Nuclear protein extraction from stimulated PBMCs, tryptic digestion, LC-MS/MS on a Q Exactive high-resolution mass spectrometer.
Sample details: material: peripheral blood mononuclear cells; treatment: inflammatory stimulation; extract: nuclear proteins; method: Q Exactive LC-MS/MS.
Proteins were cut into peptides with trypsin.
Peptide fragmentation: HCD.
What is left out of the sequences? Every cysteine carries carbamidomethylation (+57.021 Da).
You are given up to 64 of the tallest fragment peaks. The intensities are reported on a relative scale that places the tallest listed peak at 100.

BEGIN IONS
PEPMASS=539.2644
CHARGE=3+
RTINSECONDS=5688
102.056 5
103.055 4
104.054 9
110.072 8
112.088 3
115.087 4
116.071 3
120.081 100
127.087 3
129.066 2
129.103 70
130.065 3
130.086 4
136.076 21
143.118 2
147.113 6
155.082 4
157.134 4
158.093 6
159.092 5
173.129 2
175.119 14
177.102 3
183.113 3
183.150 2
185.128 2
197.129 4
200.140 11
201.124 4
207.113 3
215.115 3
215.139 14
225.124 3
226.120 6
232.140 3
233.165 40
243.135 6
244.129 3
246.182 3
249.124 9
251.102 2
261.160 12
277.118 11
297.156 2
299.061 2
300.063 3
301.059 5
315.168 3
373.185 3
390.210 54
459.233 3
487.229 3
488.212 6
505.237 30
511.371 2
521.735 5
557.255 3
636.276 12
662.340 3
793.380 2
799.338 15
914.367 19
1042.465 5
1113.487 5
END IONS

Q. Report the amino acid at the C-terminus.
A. R, that is, arginine.

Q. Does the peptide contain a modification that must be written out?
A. Reportable modification: yes; deamidation on N10.

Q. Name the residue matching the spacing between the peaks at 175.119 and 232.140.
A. Gap: 57.021 | Match: glycine (G) | Residue mass: 57.021

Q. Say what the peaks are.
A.
ion	m/z
y1	175.119
y2	232.140
y5	505.237
y6	636.276
y7	799.338
y8	914.367
y9	1042.465
y9++	521.735
y10	1113.487
y10++	557.255
b2	261.160
y1-NH3	158.093
y2-NH3	215.115
y4-NH3	373.185
y5-H2O	487.229
y5-NH3	488.212
a2	233.165
int. LA-CO	157.134
int. LA	185.128
int. AK	200.140
int. EL-CO	215.139
int. EL-H2O	225.124
int. EL	243.135
int. KD	244.129
int. FE-CO	249.124
int. FE	277.118
int. AKD	315.168
imm E	102.056
imm M	104.054
imm R-NH3	112.088
imm F	120.081
imm Y	136.076

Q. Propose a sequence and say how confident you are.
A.
1. LFELAKDYMN(+0.98)GTGR | 0.99

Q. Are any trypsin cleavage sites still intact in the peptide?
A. It contains 1, located after K6.